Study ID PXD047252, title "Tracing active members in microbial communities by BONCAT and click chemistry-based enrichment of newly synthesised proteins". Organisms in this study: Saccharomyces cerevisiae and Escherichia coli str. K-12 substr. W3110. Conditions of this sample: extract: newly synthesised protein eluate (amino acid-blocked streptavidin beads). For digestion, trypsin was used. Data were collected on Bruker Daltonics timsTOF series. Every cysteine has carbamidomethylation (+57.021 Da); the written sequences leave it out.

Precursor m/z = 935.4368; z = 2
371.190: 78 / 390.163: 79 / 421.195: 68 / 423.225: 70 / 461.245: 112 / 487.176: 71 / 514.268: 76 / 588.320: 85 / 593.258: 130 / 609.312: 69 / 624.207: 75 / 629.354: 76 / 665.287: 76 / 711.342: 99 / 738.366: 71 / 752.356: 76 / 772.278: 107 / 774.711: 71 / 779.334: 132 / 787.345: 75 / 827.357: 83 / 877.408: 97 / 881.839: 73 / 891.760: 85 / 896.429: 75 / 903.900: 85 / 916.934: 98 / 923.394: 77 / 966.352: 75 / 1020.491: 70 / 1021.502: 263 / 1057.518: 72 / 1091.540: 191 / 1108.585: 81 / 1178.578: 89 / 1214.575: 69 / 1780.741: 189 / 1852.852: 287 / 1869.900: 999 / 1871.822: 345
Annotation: y(3) +FEK 423.225 | y(9) 1020.491 | y(10) +A 1091.540 | b(6) 779.334
Call: NWSDYIAPDTVANFEK (tentative)